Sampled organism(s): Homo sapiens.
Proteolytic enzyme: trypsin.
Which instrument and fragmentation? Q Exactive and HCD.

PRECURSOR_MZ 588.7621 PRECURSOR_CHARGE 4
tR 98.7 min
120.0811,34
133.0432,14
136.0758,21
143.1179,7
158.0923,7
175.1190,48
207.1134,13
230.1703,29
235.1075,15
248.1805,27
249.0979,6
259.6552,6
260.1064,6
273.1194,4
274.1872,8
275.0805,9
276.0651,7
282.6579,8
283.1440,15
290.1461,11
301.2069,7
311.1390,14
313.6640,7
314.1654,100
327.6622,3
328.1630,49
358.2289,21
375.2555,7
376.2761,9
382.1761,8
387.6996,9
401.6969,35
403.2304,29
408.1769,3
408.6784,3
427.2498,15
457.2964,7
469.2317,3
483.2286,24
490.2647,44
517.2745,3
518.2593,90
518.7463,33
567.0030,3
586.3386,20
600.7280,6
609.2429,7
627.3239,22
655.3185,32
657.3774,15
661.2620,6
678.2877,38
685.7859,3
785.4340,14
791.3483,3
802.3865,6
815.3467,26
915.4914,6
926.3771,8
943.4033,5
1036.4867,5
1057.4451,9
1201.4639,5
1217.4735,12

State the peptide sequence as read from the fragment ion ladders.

The 4+ precursor ion, m/z 588.7621, has neutral mass 2351.019 Da.

y ions in order from the C-terminus, measured from water plus a proton (19.018):
y1 175.1190: +156.1012 = R
y2 290.1461: +115.0271 = D
y3 403.2304: +113.0843 = L/I
y5 678.2877: +275.0573 = a mass that would fit C(+57.02) + D
y6 815.3467: +137.0590 = H
y7 943.4033: +128.0566 = Q
y8 1057.4451: +114.0418 = N
y9 1217.4735: +160.0284 = C(+57.02)
Last y -> MH+ (whole peptide): 1134.55 = a stretch that the mass alone does not identify

b series, reading in from the N-terminus, initial value a proton (1.007):
b1 301.2069: +300.1996 = A with the terminal +229.16
b2 358.2289: +57.0220 = G
b3 518.2593: +160.0304 = C(+57.02)
b4 655.3185: +137.0592 = H
b5 802.3865: +147.0680 = F
b7 1036.4867: +234.1002 = a mass that would fit A + Y, or F + S, or H + P

Joining the ladders at b 1036.4867 and y 1217.4735: 99.07 = V

These singly charged ions give only part of the sequence: [TMT6plex]-AGC[Carbamidomethyl]HF<234.1002>VC[Carbamidomethyl]NQH<275.0573>LDR. L stands for leucine or isoleucine, which have the same mass.

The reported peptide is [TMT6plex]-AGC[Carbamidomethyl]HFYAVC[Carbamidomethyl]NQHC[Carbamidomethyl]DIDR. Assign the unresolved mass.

Gap 234.1002 -> YA (234.100)
Gap 275.0573 -> C[Carbamidomethyl]D (275.058)
The peptide's calculated mass is 2351.020 Da.

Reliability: 99%
What each peak is:
  518.2593 b(3)
  328.1630 b(4)^2
  175.1190 y(1)
  490.2647 a(3)
  678.2877 y(5)
  401.6969 b(5)^2
  120.0811 F immonium
  518.7463 b(7)^2
  655.3185 b(4)
  230.1703 tag ion
  403.2304 y(3)
  815.3467 y(6)
  483.2286 b(6)^2
  627.3239 a(4)
  136.0758 Y immonium
  358.2289 b(2)
  283.1440 internal-FY-CO
  235.1075 internal-YA
  133.0432 C(cam) immonium
  311.1390 internal-FY
  207.1134 internal-YA-CO
  1217.4735 y(9)
  290.1461 y(2)
  1057.4451 y(8)
  275.0805 internal-C[Carbamidomethyl]N
  926.3771 y(7)-NH3
  382.1761 internal-FYA
  301.2069 b(1)
  276.0651 internal-C[Carbamidomethyl]D
  609.2429 y(9)^2
  158.0923 y(1)-NH3
  260.1064 internal-VC[Carbamidomethyl]
  600.7280 y(9)-NH3^2
  802.3865 b(5)
  661.2620 y(5)-NH3
  943.4033 y(7)
  1036.4867 b(7)
  273.1194 y(2)-NH3
  408.6784 y(6)^2 13C
  408.1769 y(6)^2
  685.7859 y(11)-NH3^2